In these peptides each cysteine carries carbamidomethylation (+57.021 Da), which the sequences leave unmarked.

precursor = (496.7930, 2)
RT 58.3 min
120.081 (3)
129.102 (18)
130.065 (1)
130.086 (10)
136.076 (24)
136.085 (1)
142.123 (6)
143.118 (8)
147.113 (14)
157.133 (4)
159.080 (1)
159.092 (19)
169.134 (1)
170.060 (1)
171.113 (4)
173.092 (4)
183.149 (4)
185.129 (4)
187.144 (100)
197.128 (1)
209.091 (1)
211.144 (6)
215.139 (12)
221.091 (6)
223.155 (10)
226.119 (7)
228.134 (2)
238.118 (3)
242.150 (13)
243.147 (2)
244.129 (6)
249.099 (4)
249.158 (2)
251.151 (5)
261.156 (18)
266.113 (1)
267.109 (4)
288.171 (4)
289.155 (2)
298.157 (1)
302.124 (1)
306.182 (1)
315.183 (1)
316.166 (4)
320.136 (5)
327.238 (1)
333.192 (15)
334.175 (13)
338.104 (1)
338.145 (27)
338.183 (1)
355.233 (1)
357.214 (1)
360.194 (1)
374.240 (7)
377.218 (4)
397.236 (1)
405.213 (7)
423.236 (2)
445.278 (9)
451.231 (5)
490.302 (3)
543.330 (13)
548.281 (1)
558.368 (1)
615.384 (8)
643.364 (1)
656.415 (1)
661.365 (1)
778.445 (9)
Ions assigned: {"147.113": "y1", "261.156": "y2", "374.240": "y3", "445.278": "y4", "615.384": "y6", "778.445": "y7", "215.139": "b2", "129.102": "y1-18", "130.086": "y1-17", "243.147": "y2-18", "244.129": "y2-17", "357.214": "y3-17", "197.128": "b2-18", "360.194": "b3-18", "187.144": "a2", "143.118": "int GL-28", "157.133": "int LA-28", "171.113": "int GL", "185.129": "int LA", "221.091": "int YG", "228.134": "int LN", "242.150": "int GLA", "334.175": "int LYG", "355.233": "int GLAL", "405.213": "int YGLA", "136.076": "imm(Y)"}
Putative IDs:
#1 TLYGLALNK (confidence 99%)
Elemental formula: C46H77N11O13 | Theoretical neutral mass: 991.5702 Da | Precursor mass error: +1.2 ppm | Matched intensity: 62% | Backbone bonds with an ion: 6 of 8 | Source protein: Protochlamydia outer membrane protein domain-containing protein (TDE_0981, Q73P18)

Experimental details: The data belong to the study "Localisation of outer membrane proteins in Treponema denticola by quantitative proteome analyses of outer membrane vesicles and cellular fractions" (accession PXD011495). The biological source of the sample is Treponema denticola ATCC 35405. The sample: strain: ATCC 35405. Protein cleavage by trypsin. Run on Q Exactive.